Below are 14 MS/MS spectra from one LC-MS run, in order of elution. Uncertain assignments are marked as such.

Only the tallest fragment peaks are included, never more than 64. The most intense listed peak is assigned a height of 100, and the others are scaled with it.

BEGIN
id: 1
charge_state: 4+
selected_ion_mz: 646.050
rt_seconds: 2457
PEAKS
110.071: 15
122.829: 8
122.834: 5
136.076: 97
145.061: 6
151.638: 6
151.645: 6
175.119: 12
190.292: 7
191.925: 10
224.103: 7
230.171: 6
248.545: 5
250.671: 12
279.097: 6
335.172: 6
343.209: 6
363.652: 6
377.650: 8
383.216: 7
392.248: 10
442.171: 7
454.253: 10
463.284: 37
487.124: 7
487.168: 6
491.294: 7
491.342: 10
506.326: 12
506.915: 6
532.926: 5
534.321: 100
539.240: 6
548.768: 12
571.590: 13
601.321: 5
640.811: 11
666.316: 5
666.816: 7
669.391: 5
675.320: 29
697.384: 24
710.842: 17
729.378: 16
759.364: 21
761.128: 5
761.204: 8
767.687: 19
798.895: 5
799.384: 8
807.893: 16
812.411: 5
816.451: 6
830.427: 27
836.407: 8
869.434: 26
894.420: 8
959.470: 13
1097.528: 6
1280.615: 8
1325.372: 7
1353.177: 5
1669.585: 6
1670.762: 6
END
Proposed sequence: (tmtpro)-SAAYNGPPAS(ph)PSHETGAFAHAR selected as M+1
Reliability: 98%
Calculated monoisotopic mass: 2579.1879 Da | Protein: Serine/threonine-protein kinase MARK1 (Mark1, Q8VHJ5) | Neutral mass: 2580.171 Da (M+1 peak) | Residues the ladder does not order: N5-G6, P8-S10, P11-S12, G16-A17, H20-A21
Matched peaks: 110.07 immonium H; 136.08 immonium Y; 175.12 y(1)+; 383.22 y(3)+; 392.25 b(1)+; 454.25 y(4)+; 463.28 b(2)+; 506.33 a(3)+; 534.32 b(3)+; 539.24 y(15)+++; 548.77 y(10)++; 571.59 y(16)+++; 601.32 y(5)+; 640.81 y(12)++; 669.39 a(4)+; 675.32 y(13)-H3PO4++; 697.38 b(4)+; 710.84 y(14)-H3PO4++; 729.38 y(7)+; 759.36 y(15)-H3PO4++; 807.89 y(16)-H3PO4++; 812.41 y(8)-H2O+; 830.43 y(8)+; 836.41 y(17)-H3PO4++; 959.47 y(9)+; 1280.62 y(12)+

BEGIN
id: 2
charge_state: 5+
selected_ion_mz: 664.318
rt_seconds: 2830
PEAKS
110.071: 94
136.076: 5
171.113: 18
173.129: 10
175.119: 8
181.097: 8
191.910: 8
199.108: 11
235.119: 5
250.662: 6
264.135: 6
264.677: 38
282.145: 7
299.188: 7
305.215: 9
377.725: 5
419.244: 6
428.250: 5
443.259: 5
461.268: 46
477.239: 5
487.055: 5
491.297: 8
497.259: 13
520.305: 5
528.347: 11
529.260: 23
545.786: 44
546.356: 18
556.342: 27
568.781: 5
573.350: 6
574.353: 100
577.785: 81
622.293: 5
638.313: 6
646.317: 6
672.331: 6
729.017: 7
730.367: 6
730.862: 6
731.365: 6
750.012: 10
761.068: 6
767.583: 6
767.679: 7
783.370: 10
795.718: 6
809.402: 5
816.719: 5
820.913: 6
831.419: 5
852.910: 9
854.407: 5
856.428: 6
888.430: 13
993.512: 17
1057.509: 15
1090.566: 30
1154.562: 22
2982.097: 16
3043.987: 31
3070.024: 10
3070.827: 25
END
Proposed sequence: (tmtpro)-SS(ph)LPTTVN(deam)GYHASGTPAHPPETAHM(ox)SLR
Reliability: 70%
Alternative assignments: (tmtpro)-SS(ph)LPTTVNGYHASGTPAHPPETAHM(ox)SLR selected as M+1, 10%; another sequence or form, 20%
Deamidation and a 13C precursor both add about 1 Da.
Protein: Growth arrest-specific protein 7 (Gas7, Q60780) | Neutral mass: 3316.554 Da
Matched peaks (top candidate): 110.07 immonium H; 136.08 immonium Y; 171.11 internal-PT-CO; 175.12 y(1)+; 181.10 internal-PT-H2O; 199.11 internal-PT; 235.12 internal-HP; 305.22 tag ion; 461.27 b(2)-H3PO4+; 497.26 y(9)-CH4SO++; 529.26 y(9)++; 545.79 y(10)-CH4SO++; 568.78 y(10)-H2O++; 574.35 b(3)-H3PO4+; 577.79 y(10)++; 638.31 y(18)+++; 646.32 y(11)++; 672.33 b(3)+; 730.37 y(6)+; 750.01 y(21)+++; 809.40 y(15)++; 816.72 y(23)+++; 820.91 y(16)-CH4SO++; 831.42 y(7)+; 852.91 y(16)++; 856.43 y(17)-CH4SO++; 888.43 y(17)++; 993.51 y(9)-CH4SO+; 1057.51 y(9)+; 1090.57 y(10)-CH4SO+; 1154.56 y(10)+

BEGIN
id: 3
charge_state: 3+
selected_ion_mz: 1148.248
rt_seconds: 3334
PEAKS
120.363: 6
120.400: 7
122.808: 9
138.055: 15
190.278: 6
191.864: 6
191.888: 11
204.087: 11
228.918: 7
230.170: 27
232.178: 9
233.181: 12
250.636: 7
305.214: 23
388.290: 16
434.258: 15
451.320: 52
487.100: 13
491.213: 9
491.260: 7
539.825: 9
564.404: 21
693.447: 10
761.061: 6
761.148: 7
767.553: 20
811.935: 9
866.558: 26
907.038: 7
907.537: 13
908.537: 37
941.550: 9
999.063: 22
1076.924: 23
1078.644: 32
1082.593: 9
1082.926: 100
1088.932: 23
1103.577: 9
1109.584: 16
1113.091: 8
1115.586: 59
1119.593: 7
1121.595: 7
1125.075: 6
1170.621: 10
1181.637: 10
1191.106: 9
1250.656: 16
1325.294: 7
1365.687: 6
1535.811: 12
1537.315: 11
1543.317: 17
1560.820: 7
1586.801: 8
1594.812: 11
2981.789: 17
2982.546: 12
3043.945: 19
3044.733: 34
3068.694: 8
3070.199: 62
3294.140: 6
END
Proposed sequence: (tmtpro)-EK(tmtpro)PN(deam)S(ph)GGTK(tmtpro)SDS(ph)ASDSQEIK(tmtpro)
Reliability: 90%
Calculated monoisotopic mass: 3441.7060 Da | Protein: Glycylpeptide N-tetradecanoyltransferase 2 (Nmt2, O70311) | Neutral mass: 3441.722 Da | Residues the ladder does not order: P3-N4, S5-S12, A13-D15, S16-Q17
Matched peaks: 305.21 tag ion; 434.26 b(1)+; 451.32 y(1)+; 539.83 b(4)++; 564.40 y(2)+; 693.45 y(3)+; 866.56 b(2)+; 908.54 y(5)+; 941.55 b(10)-H3PO4++; 999.06 b(11)-H3PO4++; 1078.64 b(4)+; 1115.59 prec-H3PO4+++; 1181.64 y(8)+; 1250.66 y(9)-H3PO4+; 1365.69 y(10)-H3PO4+

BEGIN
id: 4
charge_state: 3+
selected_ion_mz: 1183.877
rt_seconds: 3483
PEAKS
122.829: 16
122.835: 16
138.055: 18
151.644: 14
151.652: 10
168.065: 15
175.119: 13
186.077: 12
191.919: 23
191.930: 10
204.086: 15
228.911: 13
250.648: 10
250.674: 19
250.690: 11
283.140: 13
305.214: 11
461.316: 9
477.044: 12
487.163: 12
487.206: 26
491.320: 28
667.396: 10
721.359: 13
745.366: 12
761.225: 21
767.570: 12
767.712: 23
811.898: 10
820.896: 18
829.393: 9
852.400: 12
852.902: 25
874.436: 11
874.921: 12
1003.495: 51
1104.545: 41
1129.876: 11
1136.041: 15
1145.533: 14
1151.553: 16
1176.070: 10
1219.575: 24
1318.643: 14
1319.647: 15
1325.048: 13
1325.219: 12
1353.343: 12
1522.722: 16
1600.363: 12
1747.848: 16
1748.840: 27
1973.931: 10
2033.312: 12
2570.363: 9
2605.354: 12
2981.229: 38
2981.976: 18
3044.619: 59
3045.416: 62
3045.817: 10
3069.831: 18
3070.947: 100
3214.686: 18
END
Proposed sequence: (tmtpro)-RHSVSEM(ox)TS(ph)C(cam)PEPQGFVDTPGQGPSGTFR selected as M+1
Reliability: 35%
Alternative assignments: (tmtpro)-RHSVSEM(ox)T(ph)SC(cam)PEPQGFVDTPGQGPSGTFR selected as M+1, 20%; (tmtpro)-RHS(ph)VSEM(ox)TSC(cam)PEPQGFVDTPGQGPSGTFR selected as M+1, 20%; (tmtpro)-RHSVS(ph)EM(ox)TSC(cam)PEPQGFVDTPGQGPSGTFR selected as M+1, 15%
The site of the modification is ambiguous.
Protein: Proline-rich protein 5 (Prr5, Q812A5) | Neutral mass: 3548.609 Da (M+1 peak)
Matched peaks (top candidate): 175.12 y(1)+; 283.14 internal-PQG; 305.21 tag ion; 461.32 b(1)+; 667.40 b(3)-H2O+; 721.36 y(7)+; 852.40 b(12)-H3PO4++; 852.90 b(12)-H3PO4++ iso1; 874.44 y(17)++; 1003.50 y(10)+; 1104.55 y(11)+; 1219.58 y(12)+; 1318.64 y(13)+; 1319.65 y(13)+ iso1; 1522.72 y(15)+; 1747.85 y(17)+; 1748.84 y(17)+ iso1; 1973.93 y(19)+

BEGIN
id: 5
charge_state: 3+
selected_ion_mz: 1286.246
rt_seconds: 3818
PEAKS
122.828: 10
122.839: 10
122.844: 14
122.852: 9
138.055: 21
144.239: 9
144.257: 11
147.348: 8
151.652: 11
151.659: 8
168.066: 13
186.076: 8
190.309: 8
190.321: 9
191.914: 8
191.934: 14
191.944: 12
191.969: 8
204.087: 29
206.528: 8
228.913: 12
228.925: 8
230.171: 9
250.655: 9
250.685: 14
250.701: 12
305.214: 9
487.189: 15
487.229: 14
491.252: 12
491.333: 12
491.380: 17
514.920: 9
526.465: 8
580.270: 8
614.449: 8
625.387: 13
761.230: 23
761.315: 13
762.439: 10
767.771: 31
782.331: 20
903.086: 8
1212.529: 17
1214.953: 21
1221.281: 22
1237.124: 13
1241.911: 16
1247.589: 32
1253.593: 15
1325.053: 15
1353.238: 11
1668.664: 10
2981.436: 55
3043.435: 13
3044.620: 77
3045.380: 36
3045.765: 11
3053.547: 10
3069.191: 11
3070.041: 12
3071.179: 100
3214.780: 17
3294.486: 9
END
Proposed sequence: (tmtpro)-C(cam)DSDMWINQS(ph)SSVESSTSSQEHLNHSSK(tmtpro) selected as M+1
Reliability: 10%
Alternative assignments: (tmtpro)-C(cam)DSDMWINQSS(ph)SVESSTSSQEHLNHSSK(tmtpro) selected as M+1, 10%; (tmtpro)-C(cam)DSDMWINQSSS(ph)VESSTSSQEHLNHSSK(tmtpro) selected as M+1, 10%; (tmtpro)-C(cam)DSDMWINQSSSVES(ph)STSSQEHLNHSSK(tmtpro) selected as M+1, 5%; another sequence or form, 65%
The site of the modification is ambiguous.
Neutral mass: 3855.716 Da (M+1 peak)
Matched peaks (top candidate): 305.21 tag ion; 580.27 b(2)+; 625.39 y(3)+; 762.44 y(4)+; 782.33 b(4)+; 1212.53 b(7)+

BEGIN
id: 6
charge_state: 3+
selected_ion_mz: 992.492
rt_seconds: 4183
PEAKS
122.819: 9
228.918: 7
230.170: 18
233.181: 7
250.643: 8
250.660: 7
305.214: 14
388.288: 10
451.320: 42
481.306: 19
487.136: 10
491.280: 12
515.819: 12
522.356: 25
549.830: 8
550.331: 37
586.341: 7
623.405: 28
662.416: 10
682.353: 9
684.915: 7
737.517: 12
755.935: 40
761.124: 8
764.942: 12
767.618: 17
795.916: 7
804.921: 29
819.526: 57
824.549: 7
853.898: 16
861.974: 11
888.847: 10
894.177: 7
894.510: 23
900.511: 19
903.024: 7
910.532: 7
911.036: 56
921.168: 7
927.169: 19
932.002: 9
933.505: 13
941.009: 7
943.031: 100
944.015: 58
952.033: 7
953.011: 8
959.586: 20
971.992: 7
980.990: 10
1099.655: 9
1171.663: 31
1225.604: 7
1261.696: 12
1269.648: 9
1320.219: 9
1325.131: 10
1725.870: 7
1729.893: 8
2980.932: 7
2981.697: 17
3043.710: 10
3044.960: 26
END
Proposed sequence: (tmtpro)-K(tmtpro)SHS(ph)S(ph)PSLNPDAS(ph)PVTAK(tmtpro)
Reliability: 70%
Alternative assignments: (tmtpro)-K(tmtpro)SHS(ph)SPS(ph)LNPDAS(ph)PVTAK(tmtpro), 25%
The site of the modification is ambiguous.
Protein: PH and SEC7 domain-containing protein 3 (Psd3, Q2PFD7) | Neutral mass: 2974.454 Da
Matched peaks (top candidate): 305.21 tag ion; 451.32 y(1)+; 481.31 b(3)++; 515.82 b(4)-H3PO4++; 522.36 y(2)+; 586.34 y(9)-H3PO4++; 623.41 y(3)+; 737.52 b(1)+; 804.92 b(9)-H3PO4++; 819.53 y(5)+; 824.55 b(2)+; 959.59 y(7)-H3PO4+; 1171.66 y(9)-H3PO4+; 1269.65 y(9)+

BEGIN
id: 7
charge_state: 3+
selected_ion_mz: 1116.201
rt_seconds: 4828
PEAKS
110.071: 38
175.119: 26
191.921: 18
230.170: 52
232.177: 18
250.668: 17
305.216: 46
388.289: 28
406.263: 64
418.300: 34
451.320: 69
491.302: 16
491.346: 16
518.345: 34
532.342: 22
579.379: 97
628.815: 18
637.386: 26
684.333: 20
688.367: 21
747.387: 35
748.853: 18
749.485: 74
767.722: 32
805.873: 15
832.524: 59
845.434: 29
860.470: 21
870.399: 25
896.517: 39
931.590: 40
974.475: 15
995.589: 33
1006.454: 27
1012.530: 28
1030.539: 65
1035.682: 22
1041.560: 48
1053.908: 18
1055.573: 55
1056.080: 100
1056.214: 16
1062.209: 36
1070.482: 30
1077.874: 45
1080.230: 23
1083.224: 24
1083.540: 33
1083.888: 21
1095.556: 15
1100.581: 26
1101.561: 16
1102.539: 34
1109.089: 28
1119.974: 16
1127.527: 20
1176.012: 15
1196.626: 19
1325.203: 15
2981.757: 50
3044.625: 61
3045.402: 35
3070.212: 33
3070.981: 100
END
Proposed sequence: (tmtpro)-LNES(ph)DEQHQENEGTNQLVM(ox)GIQK(tmtpro) selected as M+1
Reliability: 98%
Calculated monoisotopic mass: 3344.5841 Da | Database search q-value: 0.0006 | Protein: Transcription initiation factor TFIID subunit 7 (Taf7, Q9R1C0) | Neutral mass: 3345.581 Da (M+1 peak) | Residues the ladder does not order: E3-L17, G20-I21
Matched peaks: 110.07 immonium H; 305.22 tag ion; 418.30 b(1)+; 451.32 y(1)+; 532.34 b(2)+; 579.38 y(2)+; 684.33 b(9)-H3PO4++; 748.85 b(10)-H3PO4++; 749.49 y(4)+; 805.87 b(11)-H3PO4++; 832.52 y(5)-CH4SO+; 845.43 b(5)-H3PO4+; 870.40 b(12)-H3PO4++; 896.52 y(5)+; 931.59 y(6)-CH4SO+; 974.48 b(6)-H3PO4+; 995.59 y(6)+; 1006.45 b(15)-H3PO4++; 1070.48 b(16)-H3PO4++; 1102.54 b(7)-H3PO4+; 1176.01 b(17)++

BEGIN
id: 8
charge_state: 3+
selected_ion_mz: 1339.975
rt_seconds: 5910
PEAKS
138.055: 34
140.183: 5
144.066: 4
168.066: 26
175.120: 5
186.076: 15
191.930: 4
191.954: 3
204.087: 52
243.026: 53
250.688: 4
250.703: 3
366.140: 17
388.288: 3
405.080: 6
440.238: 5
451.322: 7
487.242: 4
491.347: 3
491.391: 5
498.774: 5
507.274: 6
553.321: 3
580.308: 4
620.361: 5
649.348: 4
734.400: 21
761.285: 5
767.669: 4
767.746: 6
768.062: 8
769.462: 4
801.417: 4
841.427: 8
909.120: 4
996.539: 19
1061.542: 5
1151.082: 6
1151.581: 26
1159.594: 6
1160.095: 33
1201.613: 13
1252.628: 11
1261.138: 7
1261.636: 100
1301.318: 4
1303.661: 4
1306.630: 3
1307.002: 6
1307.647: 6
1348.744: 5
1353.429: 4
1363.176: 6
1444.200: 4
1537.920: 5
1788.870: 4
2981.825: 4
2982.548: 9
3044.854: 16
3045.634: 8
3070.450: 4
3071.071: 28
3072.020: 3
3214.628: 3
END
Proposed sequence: (tmtpro)-SEQPESVSTSDEGYYDSFS(ph)PGLEEEK(tmtpro)K(tmtpro) selected as M+1
Reliability: 20%
Alternative assignments: (tmtpro)-SEQPESVS(ph)TSDEGYYDSFSPGLEEEK(tmtpro)K(tmtpro) selected as M+1, 10%; (tmtpro)-SEQPESVSTS(ph)DEGYYDSFSPGLEEEK(tmtpro)K(tmtpro) selected as M+1, 10%; (tmtpro)-SEQPESVSTSDEGYYDS(ph)FSPGLEEEK(tmtpro)K(tmtpro) selected as M+1, 10%; another sequence or form, 50%
The site of the modification is ambiguous.
Neutral mass: 4016.903 Da (M+1 peak)
Matched peaks (top candidate): 451.32 y(1)+; 649.35 b(3)+; 769.46 y(8)++; 1061.54 b(7)+; 1307.00 prec-H3PO4+++; 1537.92 y(8)+

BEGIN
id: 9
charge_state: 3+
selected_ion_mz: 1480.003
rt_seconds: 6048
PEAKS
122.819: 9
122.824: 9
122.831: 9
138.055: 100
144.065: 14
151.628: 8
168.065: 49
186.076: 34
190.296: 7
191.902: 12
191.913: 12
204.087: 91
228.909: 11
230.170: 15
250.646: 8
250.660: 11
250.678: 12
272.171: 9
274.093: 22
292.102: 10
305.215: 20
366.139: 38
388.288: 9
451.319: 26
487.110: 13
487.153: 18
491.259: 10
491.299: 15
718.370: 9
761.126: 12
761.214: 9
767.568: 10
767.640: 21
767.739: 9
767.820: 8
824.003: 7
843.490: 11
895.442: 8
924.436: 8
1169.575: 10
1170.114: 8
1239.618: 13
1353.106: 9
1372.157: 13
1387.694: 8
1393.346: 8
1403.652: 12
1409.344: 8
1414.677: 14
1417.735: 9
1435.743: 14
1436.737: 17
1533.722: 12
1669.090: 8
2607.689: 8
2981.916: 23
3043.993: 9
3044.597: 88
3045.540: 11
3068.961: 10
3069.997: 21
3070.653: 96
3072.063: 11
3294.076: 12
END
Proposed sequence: (tmtpro)-SC(cam)SGEVTM(ox)LC(cam)SAGAGDK(tmtpro)PEEDPVS(ph)S(ph)EESTGFK(tmtpro) selected as M+1
Reliability: 45%
Alternative assignments: another sequence or form, 55%
Neutral mass: 4436.987 Da (M+1 peak)
Matched peaks: 305.22 tag ion; 451.32 y(1)+; 767.82 y(10)++; 843.49 y(5)+; 924.44 b(6)+; 1403.65 b(21)++; 1533.72 y(11)-H3PO4+

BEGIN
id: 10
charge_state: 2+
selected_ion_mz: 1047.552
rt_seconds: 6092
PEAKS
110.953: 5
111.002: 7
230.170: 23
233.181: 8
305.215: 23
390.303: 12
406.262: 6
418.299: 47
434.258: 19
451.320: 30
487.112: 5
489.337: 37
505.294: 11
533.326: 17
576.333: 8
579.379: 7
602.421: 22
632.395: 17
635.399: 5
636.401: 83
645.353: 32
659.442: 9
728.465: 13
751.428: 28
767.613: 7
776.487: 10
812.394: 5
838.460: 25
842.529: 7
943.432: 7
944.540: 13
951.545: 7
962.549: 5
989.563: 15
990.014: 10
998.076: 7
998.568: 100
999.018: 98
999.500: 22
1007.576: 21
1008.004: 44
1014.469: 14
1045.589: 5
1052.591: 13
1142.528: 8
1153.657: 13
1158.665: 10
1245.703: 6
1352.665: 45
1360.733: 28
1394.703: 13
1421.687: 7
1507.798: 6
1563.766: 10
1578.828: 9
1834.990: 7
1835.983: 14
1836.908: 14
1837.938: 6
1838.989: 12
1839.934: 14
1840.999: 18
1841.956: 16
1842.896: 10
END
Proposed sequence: (tmtpro)-LALGSTDTLS(ph)N(deam)GQK(tmtpro)
Reliability: 90%
Calculated monoisotopic mass: 2093.0903 Da | Protein: PH and SEC7 domain-containing protein 1 (Psd, Q5DTT2) | Neutral mass: 2093.089 Da | Residues the ladder does not order: S5-D7, T8-S10
Matched peaks: 305.22 tag ion; 390.30 a(1)+; 418.30 b(1)+; 451.32 y(1)+; 489.34 b(2)+; 579.38 y(2)+; 602.42 b(3)+; 636.40 y(3)+; 659.44 b(4)+; 728.47 b(5)-H2O+; 751.43 y(4)+; 944.54 b(7)-H2O+; 962.55 b(7)+; 998.57 prec-H3PO4++; 1045.59 b(8)-H2O+; 1158.67 b(9)-H2O+; 1245.70 b(10)-H3PO4+; 1360.73 b(11)-H3PO4+; 1394.70 y(11)-H3PO4+; 1507.80 y(12)-H3PO4+; 1578.83 y(13)-H3PO4+

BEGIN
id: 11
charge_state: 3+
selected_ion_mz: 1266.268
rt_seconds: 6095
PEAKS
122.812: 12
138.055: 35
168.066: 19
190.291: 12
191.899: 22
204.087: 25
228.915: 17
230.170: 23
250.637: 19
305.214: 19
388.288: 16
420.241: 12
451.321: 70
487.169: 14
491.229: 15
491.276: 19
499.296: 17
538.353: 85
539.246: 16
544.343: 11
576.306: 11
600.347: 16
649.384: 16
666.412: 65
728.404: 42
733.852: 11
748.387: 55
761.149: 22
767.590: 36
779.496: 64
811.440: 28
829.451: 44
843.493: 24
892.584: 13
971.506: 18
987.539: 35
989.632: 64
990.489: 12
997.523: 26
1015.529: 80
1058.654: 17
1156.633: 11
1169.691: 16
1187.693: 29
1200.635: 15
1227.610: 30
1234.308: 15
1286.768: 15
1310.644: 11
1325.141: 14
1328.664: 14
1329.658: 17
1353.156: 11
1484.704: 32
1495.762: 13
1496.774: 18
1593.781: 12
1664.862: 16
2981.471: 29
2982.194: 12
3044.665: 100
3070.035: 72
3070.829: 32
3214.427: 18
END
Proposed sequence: (tmtpro)-GHTQTWPDTSS(ph)PEVM(ox)QTQVES(ph)PLLQSK(tmtpro) selected as M+1
Reliability: 80%
Alternative assignments: (tmtpro)-GHTQTWPDTS(ph)SPEVM(ox)QTQVES(ph)PLLQSK(tmtpro) selected as M+1, 15%
The site of the modification is ambiguous.
Protein: Serine/arginine repetitive matrix protein 2 (Srrm2, Q8BTI8) | Neutral mass: 3795.782 Da (M+1 peak)
Matched peaks (top candidate): 305.21 tag ion; 451.32 y(1)+; 491.23 internal-S(ph)PLL; 499.30 b(2)+; 538.35 y(2)+; 600.35 b(3)+; 649.38 y(3)-NH3+; 666.41 y(3)+; 728.40 b(4)+; 748.39 y(10)-NH3++; 779.50 y(4)+; 811.44 b(5)-H2O+; 829.45 b(5)+; 892.58 y(5)+; 987.54 a(6)+; 989.63 y(6)+; 997.52 b(6)-H2O+; 1015.53 b(6)+; 1058.65 y(7)-H3PO4+; 1156.63 y(7)+; 1187.69 y(8)-H3PO4+; 1227.61 b(8)+; 1286.77 y(9)-H3PO4+; 1310.64 b(9)-H2O+; 1328.66 b(9)+; 1329.66 b(9)+ iso1; 1484.70 b(11)-H3PO4+

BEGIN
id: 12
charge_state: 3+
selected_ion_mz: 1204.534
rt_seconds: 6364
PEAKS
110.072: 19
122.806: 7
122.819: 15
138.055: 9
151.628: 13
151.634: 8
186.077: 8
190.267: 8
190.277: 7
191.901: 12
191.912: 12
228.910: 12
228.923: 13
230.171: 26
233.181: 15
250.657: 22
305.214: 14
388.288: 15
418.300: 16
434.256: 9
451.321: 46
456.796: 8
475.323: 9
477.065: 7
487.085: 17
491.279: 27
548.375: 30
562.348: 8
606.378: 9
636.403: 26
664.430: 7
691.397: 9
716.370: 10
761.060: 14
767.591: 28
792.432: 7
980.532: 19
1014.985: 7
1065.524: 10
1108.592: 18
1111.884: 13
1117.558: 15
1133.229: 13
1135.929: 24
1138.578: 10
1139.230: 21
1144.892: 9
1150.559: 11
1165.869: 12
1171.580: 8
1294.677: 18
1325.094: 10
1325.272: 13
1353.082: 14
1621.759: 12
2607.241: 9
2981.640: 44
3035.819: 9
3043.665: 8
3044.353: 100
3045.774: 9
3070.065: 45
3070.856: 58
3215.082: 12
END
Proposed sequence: (tmtpro)-LGSETGS(ph)M(ox)SS(ph)ISSAEQFHWQTQDGQK(tmtpro) selected as M+1
Reliability: 15%
Alternative assignments: (tmtpro)-LGSETGS(ph)M(ox)S(ph)SISSAEQFHWQTQDGQK(tmtpro) selected as M+1, 10%; (tmtpro)-LGSETGS(ph)M(ox)SSIS(ph)SAEQFHWQTQDGQK(tmtpro) selected as M+1, 10%; (tmtpro)-LGSETGS(ph)M(ox)SSISS(ph)AEQFHWQTQDGQK(tmtpro) selected as M+1, 10%; another sequence or form, 55%
The site of the modification is ambiguous.
Neutral mass: 3610.580 Da (M+1 peak)
Matched peaks (top candidate): 110.07 immonium H; 305.21 tag ion; 418.30 b(1)+; 451.32 y(1)+; 475.32 b(2)+; 562.35 b(3)+; 636.40 y(3)+; 691.40 b(4)+; 716.37 y(9)++; 792.43 b(5)+; 980.53 y(6)+; 1065.52 b(8)-H3PO4+; 1108.59 y(7)+; 1294.68 y(8)+

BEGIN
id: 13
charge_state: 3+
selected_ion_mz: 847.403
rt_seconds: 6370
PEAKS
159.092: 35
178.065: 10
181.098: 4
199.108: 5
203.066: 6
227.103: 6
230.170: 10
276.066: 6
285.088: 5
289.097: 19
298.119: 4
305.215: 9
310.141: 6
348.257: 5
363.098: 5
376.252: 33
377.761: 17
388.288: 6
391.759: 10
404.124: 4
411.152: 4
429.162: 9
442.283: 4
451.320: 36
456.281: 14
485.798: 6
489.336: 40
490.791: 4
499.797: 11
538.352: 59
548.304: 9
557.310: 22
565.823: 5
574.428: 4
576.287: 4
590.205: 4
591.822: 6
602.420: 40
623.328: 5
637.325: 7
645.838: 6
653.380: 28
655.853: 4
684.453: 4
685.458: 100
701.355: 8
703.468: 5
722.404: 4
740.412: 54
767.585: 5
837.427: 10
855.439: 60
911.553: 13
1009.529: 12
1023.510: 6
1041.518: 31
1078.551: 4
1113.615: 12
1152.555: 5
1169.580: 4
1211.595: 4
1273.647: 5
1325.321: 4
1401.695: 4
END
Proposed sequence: (tmtpro)-ALLT(ph)PESDC(cam)QWDSDSK(tmtpro)
Reliability: 99%
Calculated monoisotopic mass: 2539.1799 Da | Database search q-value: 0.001 | Protein: DmX-like protein 2 (Dmxl2, Q8BPN8) | Neutral mass: 2539.187 Da | Residues the ladder does not order: T4-E6, S7-D8
Matched peaks: 159.09 immonium W; 199.11 internal-PE-CO; 203.07 internal-SD; 227.10 internal-PE; 276.07 internal-DC(cam); 289.10 internal-C(cam)Q; 305.22 tag ion; 348.26 a(1)+; 363.10 internal-SDC(cam); 376.25 b(1)+; 404.12 internal-DC(cam)Q; 429.16 internal-PESD; 451.32 y(1)+; 489.34 b(2)+; 538.35 y(2)+; 574.43 a(3)+; 576.29 y(7)-H2O++; 590.21 internal-DC(cam)QW; 602.42 b(3)+; 653.38 y(3)+; 685.46 b(4)-H3PO4+; 722.40 y(4)-H2O+; 740.41 y(4)+; 837.43 y(5)-H2O+; 855.44 y(5)+; 911.55 b(6)-H3PO4+; 1009.53 b(6)+; 1023.51 y(6)-H2O+; 1041.52 y(6)+; 1078.55 b(7)-H2O+; 1113.62 b(8)-H3PO4+; 1152.56 y(7)-NH3+; 1169.58 y(7)+; 1211.60 b(8)+; 1273.65 b(9)-H3PO4+; 1401.70 b(10)-H3PO4+

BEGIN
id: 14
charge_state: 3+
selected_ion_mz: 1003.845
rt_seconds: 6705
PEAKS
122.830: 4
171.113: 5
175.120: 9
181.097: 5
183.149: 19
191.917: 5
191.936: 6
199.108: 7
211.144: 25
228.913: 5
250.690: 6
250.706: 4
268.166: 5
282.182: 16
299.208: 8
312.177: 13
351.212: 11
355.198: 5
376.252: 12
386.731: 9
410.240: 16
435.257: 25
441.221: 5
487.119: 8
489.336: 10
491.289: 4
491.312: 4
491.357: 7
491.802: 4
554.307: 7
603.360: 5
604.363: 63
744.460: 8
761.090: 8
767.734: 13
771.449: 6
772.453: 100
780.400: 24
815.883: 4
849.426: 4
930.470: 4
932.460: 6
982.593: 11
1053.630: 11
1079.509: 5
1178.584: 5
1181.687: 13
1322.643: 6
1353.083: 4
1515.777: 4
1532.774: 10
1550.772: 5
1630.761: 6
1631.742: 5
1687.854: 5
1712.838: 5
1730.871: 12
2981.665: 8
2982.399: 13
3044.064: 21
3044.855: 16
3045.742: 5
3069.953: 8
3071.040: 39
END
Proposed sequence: (tmtpro)-ALDPAPLAQPT(ph)PLGSVQ(deam)TSPELEHR
Reliability: 60%
Alternative assignments: (tmtpro)-ALDPAPLAQPT(ph)PLGSVQTSPELEHR selected as M+1, 25%; another sequence or form, 15%
Deamidation and a 13C precursor both add about 1 Da.
Protein: Transmembrane protein 266 (Tmem266, Q8BZB3) | Neutral mass: 3008.513 Da
Matched peaks (top candidate): 171.11 internal-LG; 175.12 y(1)+; 183.15 internal-PL-CO; 211.14 internal-PL; 268.17 internal-PLG; 282.18 internal-APL; 312.18 y(2)+; 355.20 internal-PLGS; 376.25 b(1)+; 410.24 internal-PLAQ; 441.22 y(3)+; 489.34 b(2)+; 554.31 y(4)+; 604.36 b(3)+; 744.46 a(5)+; 772.45 b(5)+; 780.40 y(6)+; 849.43 y(7)-H2O+; 982.59 b(7)+; 1053.63 b(8)+; 1079.51 y(9)-H2O+; 1178.58 y(10)-H2O+; 1181.69 b(9)+; 1322.64 y(12)-H2O+; 1532.77 y(14)-H2O+; 1550.77 y(14)+; 1730.87 y(16)-H3PO4+

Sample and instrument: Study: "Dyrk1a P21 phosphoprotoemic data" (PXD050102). Derived from Mus musculus. Recorded for this sample: material: whole brain; time: postnatal day 21; extract: phosphopeptide immunoaffinity enrichment. Enzyme: trypsin. Fragment spectra were generated by HCD and measured on Orbitrap Fusion.